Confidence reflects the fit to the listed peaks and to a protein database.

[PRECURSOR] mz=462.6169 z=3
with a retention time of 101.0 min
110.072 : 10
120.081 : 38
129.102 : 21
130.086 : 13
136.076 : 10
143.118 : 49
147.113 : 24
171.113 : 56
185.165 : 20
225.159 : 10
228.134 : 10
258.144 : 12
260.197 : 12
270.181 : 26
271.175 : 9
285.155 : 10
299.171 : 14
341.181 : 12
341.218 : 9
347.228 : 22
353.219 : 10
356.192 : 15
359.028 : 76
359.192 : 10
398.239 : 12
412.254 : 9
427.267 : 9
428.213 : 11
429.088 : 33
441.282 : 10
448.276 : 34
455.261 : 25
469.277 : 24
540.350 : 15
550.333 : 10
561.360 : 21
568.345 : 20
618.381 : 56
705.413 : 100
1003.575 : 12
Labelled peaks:
ion	m/z
y1 +K	147.113
y2 +I	260.197
y3 +S	347.228
y4 +T	448.276
y5 +L	561.360
y6 +G	618.381
y7 +S	705.413
y11	1003.575
b2 +VA	171.113
b3 +V	270.181
b7	568.345
y1-H2O	129.102
y1-NH3	130.086
b7-H2O	550.333
a2	143.118
a7	540.350
GIS internal	258.144
IGAG internal	299.171
AVIG internal	341.218
SGLT internal	359.192
First choice: VAVIGAGISGLTSIK (99%)
Formula: C62H112N16O19
Calculated monoisotopic mass: 1384.8290 Da
Share of listed intensity explained: 60%
Backbone bonds with an ion: 11 of 14
Protein: Flavin-containing monooxygenase (LOC127350579, A0A8C4DPE2)
Position in protein: 5-19
Protein's organism: Dicentrarchus labrax
Order not shown by the fragments: V1-A2, G5-G7

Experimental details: Sample origin: Dicentrarchus labrax. Sample conditions: material: liver; time: 85 days of feeding. Enzyme: trypsin. Data acquired on Q Exactive.